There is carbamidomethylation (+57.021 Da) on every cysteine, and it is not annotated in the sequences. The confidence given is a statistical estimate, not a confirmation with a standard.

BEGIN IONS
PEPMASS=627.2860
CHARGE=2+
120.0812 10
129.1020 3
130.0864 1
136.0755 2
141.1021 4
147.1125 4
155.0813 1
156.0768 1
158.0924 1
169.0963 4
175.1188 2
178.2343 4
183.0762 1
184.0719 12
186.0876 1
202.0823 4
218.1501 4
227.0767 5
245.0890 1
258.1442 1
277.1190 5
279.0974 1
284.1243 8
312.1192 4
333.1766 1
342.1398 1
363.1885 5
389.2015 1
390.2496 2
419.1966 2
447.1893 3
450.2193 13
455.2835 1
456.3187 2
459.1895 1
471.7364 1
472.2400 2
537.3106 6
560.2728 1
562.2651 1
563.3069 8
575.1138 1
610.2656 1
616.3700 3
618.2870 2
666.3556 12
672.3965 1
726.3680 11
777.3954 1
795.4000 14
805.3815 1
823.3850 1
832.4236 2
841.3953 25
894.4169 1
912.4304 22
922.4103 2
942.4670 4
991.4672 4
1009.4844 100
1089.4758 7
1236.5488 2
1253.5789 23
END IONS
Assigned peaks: 147.11 [y1]; 363.19 [y3]; 450.22 [y4]; 563.31 [y5]; 726.37 [y6]; 841.40 [y7]; 912.43 [y8]; 1009.48 [y9]; 562.27 [y10 2+]; 245.09 [b2]; 342.14 [b3]; 129.10 [y1-H2O]; 130.09 [y1-NH3]; 258.14 [y2-H2O]; 823.39 [y7-H2O]; 894.42 [y8-H2O]; 991.47 [y9-H2O]; 227.08 [b2-H2O]; 618.29 [precursor-H2O 2+]; 141.10 [internal PA-CO]; 169.10 [internal PA]; 279.10 [internal DY]; 284.12 [internal PAD]; 447.19 [internal PADY]; 560.27 [internal PADYL]; 136.08 [immonium Y]
Leading candidate: [+43.0058]-SNPADYLSSEK 85%
PTMs: carbamylation on the N-terminus; Chemical formula: C52H80N14O22; Calculated mass: 1252.5572 Da; Precursor error: +0.2 ppm; Intensity explained: 62%; Cleavages seen: 9 of 10; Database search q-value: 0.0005; Order not fixed by the main ion series: S9-E10

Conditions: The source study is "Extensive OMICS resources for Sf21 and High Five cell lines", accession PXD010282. Organisms in this study: Spodoptera frugiperda and Trichoplusia ni. Recorded for this sample: strain: High Five; material: cells; extract: tryptic peptides, high pH reversed-phase prefractionated; method: MaxQuant Andromeda peak list, HCD FTMS. enzyme=trypsin. Fragments with a clear isotope pattern were recalculated as singly charged ions.